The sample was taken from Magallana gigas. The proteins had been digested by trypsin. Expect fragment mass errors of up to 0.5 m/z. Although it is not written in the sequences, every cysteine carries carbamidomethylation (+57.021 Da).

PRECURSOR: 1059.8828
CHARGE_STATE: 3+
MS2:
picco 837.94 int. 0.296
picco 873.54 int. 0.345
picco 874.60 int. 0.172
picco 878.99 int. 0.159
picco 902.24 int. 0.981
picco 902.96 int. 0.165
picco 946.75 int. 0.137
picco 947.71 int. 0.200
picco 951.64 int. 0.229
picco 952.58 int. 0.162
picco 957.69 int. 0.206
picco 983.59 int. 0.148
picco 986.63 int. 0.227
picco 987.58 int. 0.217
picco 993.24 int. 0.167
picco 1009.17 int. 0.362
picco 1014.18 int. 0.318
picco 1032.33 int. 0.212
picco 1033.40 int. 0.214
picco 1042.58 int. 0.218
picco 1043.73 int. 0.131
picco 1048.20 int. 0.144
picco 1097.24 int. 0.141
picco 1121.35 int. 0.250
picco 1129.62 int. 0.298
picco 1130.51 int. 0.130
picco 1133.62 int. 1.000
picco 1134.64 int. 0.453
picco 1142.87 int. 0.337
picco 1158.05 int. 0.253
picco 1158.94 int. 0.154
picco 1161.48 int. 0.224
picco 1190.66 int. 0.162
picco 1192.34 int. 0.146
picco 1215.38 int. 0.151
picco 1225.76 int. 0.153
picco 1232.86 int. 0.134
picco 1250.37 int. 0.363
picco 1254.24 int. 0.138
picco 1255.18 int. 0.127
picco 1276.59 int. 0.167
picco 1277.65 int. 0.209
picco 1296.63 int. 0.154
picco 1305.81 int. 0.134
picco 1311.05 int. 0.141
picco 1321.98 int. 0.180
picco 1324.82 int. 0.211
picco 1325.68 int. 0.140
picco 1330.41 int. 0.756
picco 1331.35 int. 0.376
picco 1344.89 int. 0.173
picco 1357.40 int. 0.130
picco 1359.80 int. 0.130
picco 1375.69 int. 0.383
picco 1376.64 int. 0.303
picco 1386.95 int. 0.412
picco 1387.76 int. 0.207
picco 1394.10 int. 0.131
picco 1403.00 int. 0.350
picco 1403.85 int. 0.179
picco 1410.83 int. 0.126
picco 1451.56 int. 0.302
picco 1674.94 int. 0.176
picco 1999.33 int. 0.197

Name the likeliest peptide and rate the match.
IYEICLQQLDVKPEESVFLDDLGVNLK
Chance of being right: 99%
Alternative assignments: none found

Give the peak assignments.
837.94 = y15^2+, 873.54 = y8, 874.60 = y8 13C, 902.24 = y16^2+, 951.64 = y17^2+, 986.63 = y9, 1009.17 = y18^2+, 1014.18 = b17-H2O^2+, 1129.62 = y20^2+, 1133.62 = y10, 1134.64 = y10 13C, 1161.48 = b9, 1232.86 = y11, 1250.37 = y22^2+, 1276.59 = b10, 1324.82 = b22^2+, 1330.41 = y23^2+, 1375.69 = b11, 1376.64 = b11 13C, 1386.95 = y24^2+, 1403.00 = b24^2+, 1451.56 = y25^2+, 1674.94 = y15

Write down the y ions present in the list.
y8, y9, y10, y11, y15, y16, y17, y18, y20, y22, y23, y24 and y25.